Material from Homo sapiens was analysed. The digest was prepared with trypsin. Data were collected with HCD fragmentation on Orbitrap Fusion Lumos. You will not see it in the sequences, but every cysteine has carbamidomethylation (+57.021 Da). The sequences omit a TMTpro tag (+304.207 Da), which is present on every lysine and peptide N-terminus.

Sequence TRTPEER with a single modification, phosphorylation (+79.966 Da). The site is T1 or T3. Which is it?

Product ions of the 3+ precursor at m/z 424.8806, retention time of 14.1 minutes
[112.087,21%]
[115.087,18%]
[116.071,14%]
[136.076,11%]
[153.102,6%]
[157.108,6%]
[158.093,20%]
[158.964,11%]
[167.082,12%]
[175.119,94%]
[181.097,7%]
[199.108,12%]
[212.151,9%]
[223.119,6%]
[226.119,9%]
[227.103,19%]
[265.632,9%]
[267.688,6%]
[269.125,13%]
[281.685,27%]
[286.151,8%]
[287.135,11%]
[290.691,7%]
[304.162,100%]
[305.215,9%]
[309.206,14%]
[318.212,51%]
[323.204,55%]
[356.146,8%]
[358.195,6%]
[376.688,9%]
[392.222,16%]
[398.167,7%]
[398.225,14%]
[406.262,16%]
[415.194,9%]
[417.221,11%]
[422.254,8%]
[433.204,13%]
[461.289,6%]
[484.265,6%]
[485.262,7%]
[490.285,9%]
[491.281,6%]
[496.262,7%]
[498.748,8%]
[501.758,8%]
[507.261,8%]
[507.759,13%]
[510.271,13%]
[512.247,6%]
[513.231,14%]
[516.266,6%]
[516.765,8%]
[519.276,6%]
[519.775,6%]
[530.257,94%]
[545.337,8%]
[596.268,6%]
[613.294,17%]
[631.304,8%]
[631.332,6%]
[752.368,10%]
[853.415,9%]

The site turns out to be T3: TRT[Phospho]PEER. With the modification on T3 there is a fit to b2^2 at 281.685 and b1 at 406.262; with it on T1 there is not.

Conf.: 99%
Peaks accounted for: y1 (175.119), y2 (304.162), y3 (433.204), y4 (530.257), y4^2 (265.632), b1 (406.262), b2^2 (281.685), y1-H2O (157.108), y1-NH3 (158.093), y2-H2O (286.151), y2-NH3 (287.135), y3-H2O (415.194), y4-H2O (512.247), y4-NH3 (513.231), y5-H3PO4 (613.294), b2-NH3 (545.337), b3-H3PO4^2 (323.204), precursor-H3PO4^3 (392.222), internal-PE-CO (199.108), internal-PE (227.103), internal-PEE (356.146), imm R-NH3 (112.087), intact tag (305.215)